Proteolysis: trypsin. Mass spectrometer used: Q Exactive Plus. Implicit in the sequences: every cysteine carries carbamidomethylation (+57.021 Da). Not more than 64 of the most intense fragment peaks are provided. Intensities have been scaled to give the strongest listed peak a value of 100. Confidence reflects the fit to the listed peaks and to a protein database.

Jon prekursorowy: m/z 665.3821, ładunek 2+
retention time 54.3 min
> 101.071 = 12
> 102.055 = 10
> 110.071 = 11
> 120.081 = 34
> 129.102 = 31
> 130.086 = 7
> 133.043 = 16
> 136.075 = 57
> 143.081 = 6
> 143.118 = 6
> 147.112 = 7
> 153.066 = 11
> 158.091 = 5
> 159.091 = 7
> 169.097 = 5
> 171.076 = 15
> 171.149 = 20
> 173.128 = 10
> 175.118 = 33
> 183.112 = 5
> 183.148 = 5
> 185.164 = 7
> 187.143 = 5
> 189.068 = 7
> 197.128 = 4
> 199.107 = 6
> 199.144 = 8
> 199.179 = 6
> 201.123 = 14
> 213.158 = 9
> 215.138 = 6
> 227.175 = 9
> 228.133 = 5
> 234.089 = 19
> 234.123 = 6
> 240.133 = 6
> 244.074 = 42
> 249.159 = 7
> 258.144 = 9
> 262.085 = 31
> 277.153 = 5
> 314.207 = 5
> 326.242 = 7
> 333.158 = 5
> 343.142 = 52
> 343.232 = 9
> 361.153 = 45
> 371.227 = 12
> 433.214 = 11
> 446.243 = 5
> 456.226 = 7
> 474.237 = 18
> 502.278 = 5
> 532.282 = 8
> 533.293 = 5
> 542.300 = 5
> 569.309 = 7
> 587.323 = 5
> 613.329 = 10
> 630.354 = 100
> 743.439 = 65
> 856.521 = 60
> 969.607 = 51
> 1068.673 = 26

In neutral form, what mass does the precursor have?
Taking the proton mass 1.00728 off the m/z and then multiplying by 2 gives 1328.750 Da.

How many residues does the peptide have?
Peptide length = 12 residues.

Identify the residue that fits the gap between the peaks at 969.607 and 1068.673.
A difference of 99.066 is observed; it matches valine (V), residue mass 99.068.

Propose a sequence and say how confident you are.
CTVLLLPSGTIR (0.99)

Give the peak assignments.
630.354 [y6], 743.439 [y7], 856.521 [y8], 343.142 [b3-H2O], 969.607 [y9], 361.153 [b3], 244.074 [b2-H2O], 175.118 [y1], 262.085 [b2], 1068.673 [y10], 234.089 [a2], 474.237 [b4], 133.043 [a1], 201.123 [int TV], 613.329 [y6-NH3], 173.128 [int TV-CO], 227.175 [int LL], 213.158 [int VL], 185.164 [int VL-CO], 569.309 [b5-H2O], 456.226 [b4-H2O], 326.242 [int VLL], 199.179 [int LL-CO], 215.138 [int TI], 314.207 [int TVL], 158.091 [y1-NH3], 587.323 [b5], 333.158 [a3], 446.243 [a4], 187.143 [int TI-CO], 183.112 [int TV-H2O], 197.128 [int TI-H2O]

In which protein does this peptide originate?
Peptidase M24 domain-containing protein (PTTT1_LOCUS14708, A0A8J9S3K0), residues 231 to 242.